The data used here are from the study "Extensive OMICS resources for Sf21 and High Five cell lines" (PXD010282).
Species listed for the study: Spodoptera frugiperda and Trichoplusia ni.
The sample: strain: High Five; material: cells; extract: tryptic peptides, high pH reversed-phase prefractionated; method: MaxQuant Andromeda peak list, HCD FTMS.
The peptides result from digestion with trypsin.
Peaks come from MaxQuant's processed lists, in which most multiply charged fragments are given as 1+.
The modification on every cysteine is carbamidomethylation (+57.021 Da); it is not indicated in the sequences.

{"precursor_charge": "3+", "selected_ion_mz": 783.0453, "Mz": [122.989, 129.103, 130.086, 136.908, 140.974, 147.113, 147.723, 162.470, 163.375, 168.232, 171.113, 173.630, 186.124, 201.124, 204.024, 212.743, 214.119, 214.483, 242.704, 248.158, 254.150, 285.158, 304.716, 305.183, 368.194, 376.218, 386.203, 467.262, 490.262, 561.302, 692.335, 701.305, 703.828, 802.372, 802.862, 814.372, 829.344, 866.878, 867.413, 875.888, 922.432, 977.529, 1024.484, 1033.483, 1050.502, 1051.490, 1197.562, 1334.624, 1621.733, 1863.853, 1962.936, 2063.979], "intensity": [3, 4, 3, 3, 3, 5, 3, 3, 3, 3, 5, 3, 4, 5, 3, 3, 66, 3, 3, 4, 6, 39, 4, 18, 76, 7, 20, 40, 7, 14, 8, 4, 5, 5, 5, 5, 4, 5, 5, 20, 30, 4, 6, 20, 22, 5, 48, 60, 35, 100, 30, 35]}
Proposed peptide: (+42.01)-GLATVIESEAHFQTEMANAGTK, probability 0.99
PTMs: acetylation on the N-terminus
Elemental formula: C100H159N27O36S
Calculated monoisotopic mass: 2346.1162 Da
Matched intensity: 57%
Cleavages seen: 16 of 21
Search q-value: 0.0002
Source protein: Thioredoxin-like protein 1 (LOC113494522, A0A7E5VKA2)
Location: 2-23
Measured neutral mass: 2346.114 Da
Stretches of unproven order: G1-A3, S8-A10, T14-E15
Ions assigned: y1-H2O = 129.10, y1-NH3 = 130.09, y1 = 147.11, internal TV = 201.12, y2 = 248.16, y3 = 305.18, y4 = 376.22, y5 = 490.26, y6 = 561.30, y7 = 692.34, y15-H2O²⁺ = 802.37, y15-NH3²⁺ = 802.86, y16-H2O²⁺ = 866.88, y16²⁺ = 875.89, y9 = 922.43, y10 = 1050.50, y11 = 1197.56, y12 = 1334.62, y15 = 1621.73, y17 = 1863.85, y18 = 1962.94, y19 = 2063.98